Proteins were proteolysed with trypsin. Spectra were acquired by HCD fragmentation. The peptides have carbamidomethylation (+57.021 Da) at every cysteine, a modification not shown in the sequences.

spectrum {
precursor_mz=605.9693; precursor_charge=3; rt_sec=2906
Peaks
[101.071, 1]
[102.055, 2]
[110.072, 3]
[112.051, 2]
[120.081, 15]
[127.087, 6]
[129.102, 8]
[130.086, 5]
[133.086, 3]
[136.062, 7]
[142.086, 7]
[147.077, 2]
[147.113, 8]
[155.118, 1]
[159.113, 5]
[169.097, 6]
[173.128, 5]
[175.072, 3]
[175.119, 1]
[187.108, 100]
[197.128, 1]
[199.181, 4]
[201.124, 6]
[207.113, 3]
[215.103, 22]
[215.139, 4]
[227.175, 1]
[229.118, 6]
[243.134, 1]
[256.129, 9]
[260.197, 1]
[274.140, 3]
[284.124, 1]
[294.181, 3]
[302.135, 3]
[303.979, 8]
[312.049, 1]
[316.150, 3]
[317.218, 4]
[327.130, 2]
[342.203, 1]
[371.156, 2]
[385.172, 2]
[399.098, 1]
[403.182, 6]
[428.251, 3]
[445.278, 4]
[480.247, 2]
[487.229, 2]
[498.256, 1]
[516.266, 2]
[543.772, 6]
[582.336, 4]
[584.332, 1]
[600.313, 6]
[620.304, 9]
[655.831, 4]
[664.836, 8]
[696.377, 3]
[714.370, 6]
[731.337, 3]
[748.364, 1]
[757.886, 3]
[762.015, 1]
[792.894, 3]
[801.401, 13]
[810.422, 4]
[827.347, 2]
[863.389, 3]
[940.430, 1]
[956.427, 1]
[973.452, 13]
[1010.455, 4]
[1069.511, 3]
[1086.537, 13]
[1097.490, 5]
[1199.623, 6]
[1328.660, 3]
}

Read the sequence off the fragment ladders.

The precursor is at m/z 605.9693, its charge is 3+, and its neutral mass is 1814.886 Da.

y-ion ladder, read starting at the C-terminus, from H2O plus a proton (19.018):
y1 147.113: +128.095 = K
y2 260.197: +113.084 = L/I
y3 317.218: +57.021 = G
y4 445.278: +128.060 = Q
y5 582.336: +137.058 = H
y6 696.377: +114.041 = N
y7 810.422: +114.045 = N
y8 973.452: +163.030 = M(+31.99)
y9 1086.537: +113.085 = L/I
y10 1199.623: +113.086 = L/I
y11 1328.660: +129.037 = E
Gap from the last y ion to MH+: 487.23 = an unresolved gap

b series from the N-terminal end, starting value H+ (1.007):
b2 215.103: +214.096 = a gap that may be D + V (this step gives no order)
b3 302.135: +87.032 = S

Across the two ladders, b 302.135 to the complement of y 1328.660: 186.11 = a gap that may be S + V (this step gives no order)

These singly charged ions give only part of the sequence: [gap 214.096]S[gap 186.11]ELLM(diox)NNHQGLK. Mass does not tell L from I, so L stands for either.

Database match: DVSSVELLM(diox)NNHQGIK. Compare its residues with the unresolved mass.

214.096 = DV (calculated 214.095)
186.11 = SV (calculated 186.100)
Whole peptide: calculated 1814.883 Da, measured 1814.886.

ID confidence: probable, 90%
What each peak is: Imm-Q = 101.07 | Imm-E = 102.06 | Imm-H = 110.07 | y1-H2O = 129.10 | y1-NH3 = 130.09 | internal SS-CO = 147.08 | y1 = 147.11 | y3^2 = 159.11 | internal SS = 175.07 | a2 = 187.11 | internal LL-CO = 199.18 | internal VE-CO = 201.12 | b2 = 215.10 | internal EL-CO = 215.14 | internal LL = 227.18 | internal VE = 229.12 | internal EL = 243.13 | y2 = 260.20 | a3 = 274.14 | b3-H2O = 284.12 | b3 = 302.14 | internal SVE = 316.15 | y3 = 317.22 | internal VEL = 342.20 | b4-H2O = 371.16 | internal SSVE = 403.18 | y4-NH3 = 428.25 | y4 = 445.28 | y8^2 = 487.23 | y9^2 = 543.77 | y5 = 582.34 | y10^2 = 600.31 | y11-H2O^2 = 655.83 | y11^2 = 664.84 | y6 = 696.38 | y12^2 = 714.37 | y13^2 = 757.89 | y14-NH3^2 = 792.89 | y14^2 = 801.40 | y7 = 810.42 | y8-NH3 = 956.43 | y8 = 973.45 | y9-NH3 = 1069.51 | y9 = 1086.54 | y10 = 1199.62 | y11 = 1328.66